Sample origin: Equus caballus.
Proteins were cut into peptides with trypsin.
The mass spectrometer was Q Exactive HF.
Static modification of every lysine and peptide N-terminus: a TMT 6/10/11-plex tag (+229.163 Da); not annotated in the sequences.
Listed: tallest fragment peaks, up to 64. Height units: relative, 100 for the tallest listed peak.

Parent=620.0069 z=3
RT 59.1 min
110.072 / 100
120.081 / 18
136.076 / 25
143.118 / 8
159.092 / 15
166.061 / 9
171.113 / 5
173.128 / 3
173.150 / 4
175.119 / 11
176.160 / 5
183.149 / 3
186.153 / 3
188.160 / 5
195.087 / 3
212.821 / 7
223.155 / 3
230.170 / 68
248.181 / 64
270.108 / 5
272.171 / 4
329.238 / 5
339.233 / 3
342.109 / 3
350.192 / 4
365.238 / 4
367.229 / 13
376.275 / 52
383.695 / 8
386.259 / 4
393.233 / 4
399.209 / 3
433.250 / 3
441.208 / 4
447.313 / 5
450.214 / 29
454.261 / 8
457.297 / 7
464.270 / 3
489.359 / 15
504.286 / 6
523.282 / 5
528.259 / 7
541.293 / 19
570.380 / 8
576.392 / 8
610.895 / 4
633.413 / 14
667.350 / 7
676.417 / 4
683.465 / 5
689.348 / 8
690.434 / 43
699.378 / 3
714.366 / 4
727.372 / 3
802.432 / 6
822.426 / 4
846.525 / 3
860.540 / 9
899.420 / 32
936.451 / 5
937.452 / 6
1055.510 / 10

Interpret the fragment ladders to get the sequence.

The 3+ precursor at m/z 620.0069 corresponds to a neutral mass of 1856.999 Da.

Here is the y series, read from the C-terminus and starting from water plus a proton (19.018):
y1 376.275: +357.257 = K(+229.16)
y2 489.359: +113.084 = L/I
y3 576.392: +87.033 = S
y4 633.413: +57.021 = G
y5 690.434: +57.021 = G
y7 860.540: +170.106 = perhaps A + V, or G + L/I (order unknown)
From the last y ion up to MH+: 997.47 = a stretch that the mass alone does not identify

We read the b series from the N-terminus, starting from a proton (1.007):
b1 367.229: +366.222 = H with the terminal +229.16
b2 454.261: +87.032 = S
b3 541.293: +87.032 = S
b4 727.372: +186.079 = W
b6 899.420: +172.048 = perhaps D + G (order unknown)
b ion 1055.510: +156.090 = perhaps R, or G + V (order unknown)

Joining the ladders at b 899.420 and y 860.540: 99.05 = V
Joining the ladders at b 1055.510 and y 860.540: 57.04 = G
Joining the ladders at b 1055.510 and y 690.434: 113.07 = L/I

Result: HSSW<gap 172.048>VGLGGSLK, incomplete where a mass is shown. L stands for leucine or isoleucine, which have the same mass.

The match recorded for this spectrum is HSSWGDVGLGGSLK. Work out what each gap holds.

GD accounts for the 172.048 gap (calc. 172.048).
Peptide mass: 1857.015 Da (calculated).

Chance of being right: 99%
Annotation:
376.275,y1
489.359,y2
576.392,y3
633.413,y4
690.434,y5
860.540,y7
367.229,b1
454.261,b2
541.293,b3
727.372,b4
899.420,b6
450.214,b6++
1055.510,b8
528.259,b8++
523.282,b3-H2O
383.695,b5-H2O++
441.208,b6-H2O++
339.233,a1
699.378,a4
143.118,internal-GL-CO
171.113,internal-GL
110.072,immonium H
159.092,immonium W
230.170,tag ion